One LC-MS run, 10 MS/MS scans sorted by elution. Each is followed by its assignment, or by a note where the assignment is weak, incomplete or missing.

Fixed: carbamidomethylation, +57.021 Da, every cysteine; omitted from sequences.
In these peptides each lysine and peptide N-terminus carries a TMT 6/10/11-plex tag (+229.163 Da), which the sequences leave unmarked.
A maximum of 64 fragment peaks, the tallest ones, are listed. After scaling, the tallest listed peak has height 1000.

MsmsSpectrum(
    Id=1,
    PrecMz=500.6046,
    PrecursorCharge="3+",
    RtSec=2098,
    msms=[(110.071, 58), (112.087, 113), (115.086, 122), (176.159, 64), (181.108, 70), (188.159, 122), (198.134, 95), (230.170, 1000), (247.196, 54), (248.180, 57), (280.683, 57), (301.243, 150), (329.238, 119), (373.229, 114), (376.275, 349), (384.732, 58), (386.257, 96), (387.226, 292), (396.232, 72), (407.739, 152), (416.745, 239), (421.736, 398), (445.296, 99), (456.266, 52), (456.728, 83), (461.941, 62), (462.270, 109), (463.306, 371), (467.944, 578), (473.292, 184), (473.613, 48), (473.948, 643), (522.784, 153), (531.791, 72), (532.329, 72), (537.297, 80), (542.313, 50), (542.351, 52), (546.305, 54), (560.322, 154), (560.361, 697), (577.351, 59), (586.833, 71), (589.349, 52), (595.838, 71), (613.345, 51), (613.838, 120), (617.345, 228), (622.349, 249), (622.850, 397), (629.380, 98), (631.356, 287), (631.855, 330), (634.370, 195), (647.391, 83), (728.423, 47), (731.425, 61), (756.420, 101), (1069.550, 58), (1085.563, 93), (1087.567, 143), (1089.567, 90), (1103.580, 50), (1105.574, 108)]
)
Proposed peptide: VGSSGRS[Phospho]PSK
Conf.: very high
Precursor error: +0.6 ppm; Residues the ladder does not order: none
Peak assignments: y1 (376.275), y2 (463.306), y3 (560.361), y3++ (280.683), b1 (329.238), b2 (386.257), b3 (473.292), b4 (560.322), b5 (617.345), b6++ (387.226), y3-H2O (542.351), y4-H3PO4 (629.380), y9-H3PO4++ (537.297), b4-H2O (542.313), b6-NH3 (756.420), b7-H3PO4++ (421.736), a1 (301.243), a3 (445.296), a4 (532.329), a5 (589.349), p-H3PO4+++ (467.944), imm. R-NH3 (112.087), intact tag (230.170)

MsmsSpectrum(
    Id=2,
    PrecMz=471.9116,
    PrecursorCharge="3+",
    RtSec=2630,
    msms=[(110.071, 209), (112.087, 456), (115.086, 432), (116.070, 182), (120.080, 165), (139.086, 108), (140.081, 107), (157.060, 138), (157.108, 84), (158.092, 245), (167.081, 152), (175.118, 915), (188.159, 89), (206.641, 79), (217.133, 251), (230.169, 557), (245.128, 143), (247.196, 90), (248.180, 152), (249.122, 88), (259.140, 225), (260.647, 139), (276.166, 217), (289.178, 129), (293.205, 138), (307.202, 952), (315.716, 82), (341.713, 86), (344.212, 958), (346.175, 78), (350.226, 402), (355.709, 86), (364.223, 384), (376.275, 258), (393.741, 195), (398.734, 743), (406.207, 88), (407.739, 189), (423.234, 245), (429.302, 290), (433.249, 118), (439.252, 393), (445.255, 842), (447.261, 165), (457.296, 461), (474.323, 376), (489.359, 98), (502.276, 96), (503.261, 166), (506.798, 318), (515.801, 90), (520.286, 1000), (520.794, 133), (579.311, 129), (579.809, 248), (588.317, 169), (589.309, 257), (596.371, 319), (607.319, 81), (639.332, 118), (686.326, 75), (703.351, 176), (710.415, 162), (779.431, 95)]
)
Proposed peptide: NIRNS[Phospho]PFTR
Conf.: very high
Precursor error: +0.1 ppm; Residues the ladder does not order: none
Peak assignments: y1 (175.118), y2 (276.166), y3 (423.234), y4 (520.286), y4++ (260.647), b1 (344.212), b2 (457.296), b3++ (307.202), b4++ (364.223), y1-H2O (157.108), y1-NH3 (158.092), y2-NH3 (259.140), y3-NH3 (406.207), y4-H2O (502.276), y4-NH3 (503.261), y5-H3PO4 (589.309), y6-H3PO4 (703.351), b3-NH3 (596.371), b4-NH3 (710.415), b4-NH3++ (355.709), b5-H3PO4++ (398.734), b6-H3PO4++ (447.261), b7-H3PO4++ (520.794), a2 (429.302), p-H3PO4+++ (439.252), PF-CO internal (217.133), PF internal (245.128), FT internal (249.122), PFT internal (346.175), imm. R-NH3 (112.087), imm. F (120.080), intact tag (230.169)

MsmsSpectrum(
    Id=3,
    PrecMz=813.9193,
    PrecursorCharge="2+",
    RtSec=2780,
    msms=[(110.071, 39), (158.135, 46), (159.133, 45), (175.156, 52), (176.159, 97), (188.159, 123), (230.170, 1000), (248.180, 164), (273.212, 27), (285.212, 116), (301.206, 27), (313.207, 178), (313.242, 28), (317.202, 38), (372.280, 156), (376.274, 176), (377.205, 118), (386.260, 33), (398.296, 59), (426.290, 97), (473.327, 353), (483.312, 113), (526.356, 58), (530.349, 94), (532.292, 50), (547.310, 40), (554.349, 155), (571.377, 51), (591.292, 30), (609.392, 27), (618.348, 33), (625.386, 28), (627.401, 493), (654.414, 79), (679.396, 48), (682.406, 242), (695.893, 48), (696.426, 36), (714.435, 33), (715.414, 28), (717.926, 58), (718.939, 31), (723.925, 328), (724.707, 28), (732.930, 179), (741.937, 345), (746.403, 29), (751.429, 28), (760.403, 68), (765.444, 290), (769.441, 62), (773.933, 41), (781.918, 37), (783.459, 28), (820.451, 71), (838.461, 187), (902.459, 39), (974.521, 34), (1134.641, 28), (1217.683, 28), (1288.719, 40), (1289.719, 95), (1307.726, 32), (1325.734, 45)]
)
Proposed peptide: M[Oxidation]IGAQS[Phospho]SPGPK
Conf.: moderate
Alternative assignments: M[Oxidation]IGAQSS[Phospho]PGPK (very low)
Peak assignments under the best match: y1 (376.274), y2 (473.327), y3 (530.349), y4 (627.401), y5 (714.435), b1 (377.205), b3 (547.310), b4 (618.348), b5 (746.403), y4-H2O (609.392), y5-H2O (696.426), y6-H3PO4 (783.459), b2-CH4SO (426.290), b3-CH4SO (483.312), b4-CH4SO (554.349), b5-CH4SO (682.406), b7-H3PO4 (902.459), p-CH4SO++ (781.918), intact tag (230.170)

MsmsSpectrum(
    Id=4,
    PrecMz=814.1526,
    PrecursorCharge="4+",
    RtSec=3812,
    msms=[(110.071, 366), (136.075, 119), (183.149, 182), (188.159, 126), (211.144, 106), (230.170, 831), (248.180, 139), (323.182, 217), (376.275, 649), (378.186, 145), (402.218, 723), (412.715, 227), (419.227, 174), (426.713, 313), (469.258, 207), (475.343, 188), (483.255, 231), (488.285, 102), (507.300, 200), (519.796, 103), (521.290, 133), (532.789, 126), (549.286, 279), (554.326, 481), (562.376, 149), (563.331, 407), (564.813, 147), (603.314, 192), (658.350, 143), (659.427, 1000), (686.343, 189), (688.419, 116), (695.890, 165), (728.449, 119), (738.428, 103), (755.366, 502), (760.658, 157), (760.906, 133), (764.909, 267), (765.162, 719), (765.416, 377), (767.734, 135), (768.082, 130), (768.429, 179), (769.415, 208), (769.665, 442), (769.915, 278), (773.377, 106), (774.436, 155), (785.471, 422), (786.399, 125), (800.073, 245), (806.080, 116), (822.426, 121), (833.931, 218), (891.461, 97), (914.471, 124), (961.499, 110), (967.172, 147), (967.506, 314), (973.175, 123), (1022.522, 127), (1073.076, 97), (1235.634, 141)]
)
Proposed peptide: GDFHS[Phospho]PIVLGRPPNTEDRES[Phospho]PSVK selected as M+1
Conf.: very high
Residues the ladder does not order: G1-D2, S5-S20
Peak assignments: y1 (376.275), y2 (475.343), y3 (562.376), y4 (659.427), b2 (402.218), b3 (549.286), b4 (686.343), y5-H3PO4 (728.449), y7-H3PO4++ (507.300), y8-H3PO4++ (564.813), y13-H3PO4++ (833.931), b5-H3PO4 (755.366), b5-H3PO4++ (378.186), b6-H3PO4++ (426.713), b7-H3PO4++ (483.255), b8-H3PO4++ (532.789), b11-H3PO4++ (695.890), b17-H3PO4++ (1022.522), a3 (521.290), a4 (658.350), imm. H (110.071), intact tag (230.170)

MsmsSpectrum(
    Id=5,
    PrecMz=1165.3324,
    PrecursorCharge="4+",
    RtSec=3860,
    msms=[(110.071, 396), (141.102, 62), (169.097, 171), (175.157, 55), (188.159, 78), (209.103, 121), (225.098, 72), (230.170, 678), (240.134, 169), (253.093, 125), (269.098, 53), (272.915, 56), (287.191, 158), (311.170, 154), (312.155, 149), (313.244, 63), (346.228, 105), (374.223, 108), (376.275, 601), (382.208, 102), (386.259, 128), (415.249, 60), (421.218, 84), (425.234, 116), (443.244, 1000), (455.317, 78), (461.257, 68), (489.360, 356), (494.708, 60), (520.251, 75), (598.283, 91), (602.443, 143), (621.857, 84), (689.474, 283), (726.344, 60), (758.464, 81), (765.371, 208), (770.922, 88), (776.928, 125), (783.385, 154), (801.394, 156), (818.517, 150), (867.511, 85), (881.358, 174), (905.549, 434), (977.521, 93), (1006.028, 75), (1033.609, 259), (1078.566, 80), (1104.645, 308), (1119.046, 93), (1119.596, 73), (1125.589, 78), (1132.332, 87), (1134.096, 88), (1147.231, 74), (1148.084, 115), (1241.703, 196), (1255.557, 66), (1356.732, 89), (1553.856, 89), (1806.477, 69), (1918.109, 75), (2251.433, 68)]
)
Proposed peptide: GSSPQN[Deamidated]T[Phospho]TTPKPSVEGQQPAAAAACEPVDHAQSESILK selected as M+1
Conf.: moderate
Alternative assignments: GSSPQ[Deamidated]NT[Phospho]TTPKPSVEGQQPAAAAACEPVDHAQSESILK selected as M+1 (very low)
Peak assignments under the best match: y1 (376.275), y2 (489.360), y3 (602.443), y4 (689.474), y5 (818.517), y6 (905.549), y7 (1033.609), y8 (1104.645), y9 (1241.703), y10 (1356.732), y12++ (776.928), b1 (287.191), b2 (374.223), b3 (461.257), b6 (801.394), b3-H2O (443.244), b6-H2O (783.385), b11-H3PO4++ (770.922), a2 (346.228), PA-CO internal (141.102), PA internal (169.097), HA internal (209.103), DH-CO internal (225.098), PAA internal (240.134), DH internal (253.093), PAAA internal (311.170), PVD internal (312.155), PAAAA internal (382.208), PK internal (455.317), PVDHA internal (520.251), PSVEGQ internal (598.283), PKPSVE internal (867.511), imm. H (110.071), intact tag (230.170)

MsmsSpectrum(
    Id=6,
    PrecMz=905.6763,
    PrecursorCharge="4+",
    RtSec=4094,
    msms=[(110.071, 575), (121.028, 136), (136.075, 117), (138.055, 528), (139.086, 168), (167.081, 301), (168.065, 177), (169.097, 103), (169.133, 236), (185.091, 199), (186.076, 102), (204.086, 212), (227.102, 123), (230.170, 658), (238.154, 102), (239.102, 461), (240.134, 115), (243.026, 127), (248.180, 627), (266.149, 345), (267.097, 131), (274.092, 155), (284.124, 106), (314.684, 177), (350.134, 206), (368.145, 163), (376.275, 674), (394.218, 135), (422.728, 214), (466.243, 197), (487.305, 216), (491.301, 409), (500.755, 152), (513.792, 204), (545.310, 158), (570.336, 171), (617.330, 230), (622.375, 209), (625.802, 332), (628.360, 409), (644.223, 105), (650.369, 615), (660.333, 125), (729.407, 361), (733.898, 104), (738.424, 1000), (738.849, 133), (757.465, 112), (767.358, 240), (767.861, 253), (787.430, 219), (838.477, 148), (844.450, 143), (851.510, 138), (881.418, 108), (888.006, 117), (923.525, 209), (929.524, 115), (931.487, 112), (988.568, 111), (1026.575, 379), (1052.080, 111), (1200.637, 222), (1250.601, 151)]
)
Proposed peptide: SLGYHGSS[Phospho]YSPEGVEPVS[Phospho]PVSSPSLTHDK selected as M+1
Conf.: moderate
Alternative assignments: SLGYHGSSYS[Phospho]PEGVEPVS[Phospho]PVSSPSLTHDK selected as M+1 (very low)
Peak assignments under the best match: y1 (376.275), y2 (491.301), y3 (628.360), y3++ (314.684), y4 (729.407), y6 (929.524), y7 (1026.575), y7++ (513.792), y9 (1200.637), b3 (487.305), b4 (650.369), b5 (787.430), b5++ (394.218), b6 (844.450), b6++ (422.728), b7 (931.487), b7++ (466.243), b8-H3PO4++ (500.755), b10-H3PO4 (1250.601), b10-H3PO4++ (625.802), b12-H3PO4++ (738.849), b13-H3PO4++ (767.358), b15-H3PO4++ (881.418), a4 (622.375), SP-H2O internal (167.081), SP internal (185.091), PE internal (227.102), PEG internal (284.124), imm. H (110.071), imm. Y (136.075), intact tag (230.170), b13-H3PO4++ 13C (767.861)

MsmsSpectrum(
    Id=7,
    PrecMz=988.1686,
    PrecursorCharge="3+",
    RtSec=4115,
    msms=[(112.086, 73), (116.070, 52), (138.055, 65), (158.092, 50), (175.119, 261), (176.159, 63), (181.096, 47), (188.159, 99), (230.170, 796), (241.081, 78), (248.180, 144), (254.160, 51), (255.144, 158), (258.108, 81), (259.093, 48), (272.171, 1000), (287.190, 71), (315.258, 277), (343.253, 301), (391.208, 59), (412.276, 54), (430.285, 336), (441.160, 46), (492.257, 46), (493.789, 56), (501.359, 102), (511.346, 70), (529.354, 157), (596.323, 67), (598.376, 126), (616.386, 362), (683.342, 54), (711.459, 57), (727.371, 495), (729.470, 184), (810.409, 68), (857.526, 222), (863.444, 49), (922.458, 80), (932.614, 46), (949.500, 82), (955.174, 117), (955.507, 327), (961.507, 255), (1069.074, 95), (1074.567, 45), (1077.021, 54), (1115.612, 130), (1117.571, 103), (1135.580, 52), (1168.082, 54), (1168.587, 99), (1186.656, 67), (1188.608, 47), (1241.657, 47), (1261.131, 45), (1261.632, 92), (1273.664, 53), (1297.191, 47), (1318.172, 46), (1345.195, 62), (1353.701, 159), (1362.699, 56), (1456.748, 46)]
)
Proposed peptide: ISVSLQEEASGGSLAAPART[Phospho]PTQEPR selected as M+1
Conf.: moderate
Alternative assignments: ISVSLQEEASGGS[Phospho]LAAPARTPTQEPR selected as M+1 (very low); ISVSLQEEAS[Phospho]GGSLAAPARTPTQEPR selected as M+1 (very low)
Peak assignments under the best match: y1 (175.119), y2 (272.171), y6 (727.371), b1 (343.253), b2 (430.285), b3 (529.354), b4 (616.386), b5 (729.470), b6 (857.526), b8 (1115.612), b9 (1186.656), y1-NH3 (158.092), y2-H2O (254.160), y2-NH3 (255.144), y7-H3PO4 (810.409), y23-H3PO4++ (1168.082), y25-H3PO4++ (1261.131), b2-H2O (412.276), b3-H2O (511.346), b4-H2O (598.376), b5-H2O (711.459), b13-H2O (1456.748), b20-H3PO4++ (1069.074), b25-H3PO4++ (1345.195), a1 (315.258), a3 (501.359), p-H3PO4+++ (955.174), EE-H2O internal (241.081), QE internal (258.108), EE internal (259.093), imm. R-NH3 (112.086), intact tag (230.170), p-H3PO4+++ 13C (955.507), y23-H3PO4++ 13C (1168.587), y25-H3PO4++ 13C (1261.632)

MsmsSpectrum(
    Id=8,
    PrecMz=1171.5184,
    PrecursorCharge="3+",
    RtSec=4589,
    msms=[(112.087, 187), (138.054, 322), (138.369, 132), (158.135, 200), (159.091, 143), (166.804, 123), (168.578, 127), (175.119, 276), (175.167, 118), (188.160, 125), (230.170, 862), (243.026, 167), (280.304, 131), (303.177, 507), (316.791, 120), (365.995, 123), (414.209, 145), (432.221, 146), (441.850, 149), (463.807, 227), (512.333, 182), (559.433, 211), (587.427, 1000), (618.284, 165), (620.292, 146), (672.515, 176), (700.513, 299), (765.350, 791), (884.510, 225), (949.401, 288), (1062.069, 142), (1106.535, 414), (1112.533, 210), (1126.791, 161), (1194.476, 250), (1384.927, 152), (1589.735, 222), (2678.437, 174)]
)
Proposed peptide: KLPEPLSWRS[Phospho]DEEDEDS[Phospho]DFGEEQR selected as M+1
Conf.: low
Alternative assignments: KLPEPLS[Phospho]WRSDEEDEDS[Phospho]DFGEEQR selected as M+1 (very low)
Peak assignments under the best match: y1 (175.119), y2 (303.177), y3 (432.221), y5 (618.284), y6 (765.350), b1 (587.427), b2 (700.513), b4++ (463.807), b5++ (512.333), y3-H2O (414.209), y8-H3PO4 (949.401), b14-H3PO4++ (1062.069), a1 (559.433), a2 (672.515), imm. R-NH3 (112.087), imm. W (159.091), intact tag (230.170)

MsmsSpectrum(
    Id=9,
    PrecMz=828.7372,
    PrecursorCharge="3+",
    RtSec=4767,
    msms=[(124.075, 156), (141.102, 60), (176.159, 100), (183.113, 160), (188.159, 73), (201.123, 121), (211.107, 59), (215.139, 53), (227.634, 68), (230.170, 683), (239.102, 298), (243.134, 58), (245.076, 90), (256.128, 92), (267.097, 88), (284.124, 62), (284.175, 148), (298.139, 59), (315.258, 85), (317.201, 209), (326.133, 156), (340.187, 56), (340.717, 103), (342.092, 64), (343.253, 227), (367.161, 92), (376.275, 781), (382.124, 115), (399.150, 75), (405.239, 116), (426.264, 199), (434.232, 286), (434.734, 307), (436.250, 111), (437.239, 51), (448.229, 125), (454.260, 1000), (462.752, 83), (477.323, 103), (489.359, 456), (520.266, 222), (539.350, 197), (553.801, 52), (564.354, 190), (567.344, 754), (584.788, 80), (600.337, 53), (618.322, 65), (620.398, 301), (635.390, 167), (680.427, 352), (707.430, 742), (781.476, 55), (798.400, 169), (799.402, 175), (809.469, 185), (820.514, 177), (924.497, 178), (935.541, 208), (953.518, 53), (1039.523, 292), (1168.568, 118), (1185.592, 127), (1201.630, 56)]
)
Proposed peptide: SHILEDDEN[Deamidated]S[Phospho]VDISMLK
Conf.: low
Alternative assignments: SHILEDDENS[Phospho]VDISMLK selected as M+1 (very low)
Peak assignments under the best match: y1 (376.275), y2 (489.359), y3 (620.398), y4 (707.430), y5 (820.514), y6 (935.541), b1 (317.201), b2 (454.260), b2++ (227.634), b3 (567.344), b3++ (284.175), b4 (680.427), b4++ (340.717), b5 (809.469), b5++ (405.239), b6 (924.497), b6++ (462.752), b7 (1039.523), b7++ (520.266), b8 (1168.568), b8++ (584.788), b2-H2O (436.250), a2 (426.264), a3 (539.350), a5 (781.476), IS-H2O internal (183.113), IS internal (201.123), LE-CO internal (215.139), LE internal (243.134), ED internal (245.076), intact tag (230.170)

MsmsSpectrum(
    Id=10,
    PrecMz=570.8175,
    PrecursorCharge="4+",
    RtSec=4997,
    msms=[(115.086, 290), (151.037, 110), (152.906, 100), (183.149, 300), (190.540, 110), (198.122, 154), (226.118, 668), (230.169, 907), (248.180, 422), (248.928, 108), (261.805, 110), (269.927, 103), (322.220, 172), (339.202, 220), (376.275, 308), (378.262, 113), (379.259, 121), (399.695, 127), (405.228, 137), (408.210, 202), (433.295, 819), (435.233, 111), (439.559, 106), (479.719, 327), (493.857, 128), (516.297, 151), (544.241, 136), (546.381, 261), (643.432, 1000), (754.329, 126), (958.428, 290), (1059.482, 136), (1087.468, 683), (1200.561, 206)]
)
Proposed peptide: ATNES[Dehydrated]EDEIPQLVPIGK
Conf.: moderate
Alternative assignments: ATNESED[Dehydrated]EIPQLVPIGK (very low)
Peak assignments under the best match: y1 (376.275), y2 (433.295), y3 (546.381), y4 (643.432), y4++ (322.220), b3 (516.297), b7 (958.428), b8 (1087.468), b9 (1200.561), a8 (1059.482), PQ-CO internal (198.122), PQ internal (226.118), IPQ internal (339.202), intact tag (230.169)

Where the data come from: Sample organism: Homo sapiens. Sample conditions: material: biliary tract cancer cells; strain: KKU-100; time: 30 min; extract: Fe(III)-IMAC phosphopeptide enrichment. enzyme=trypsin. Instrument | Q Exactive.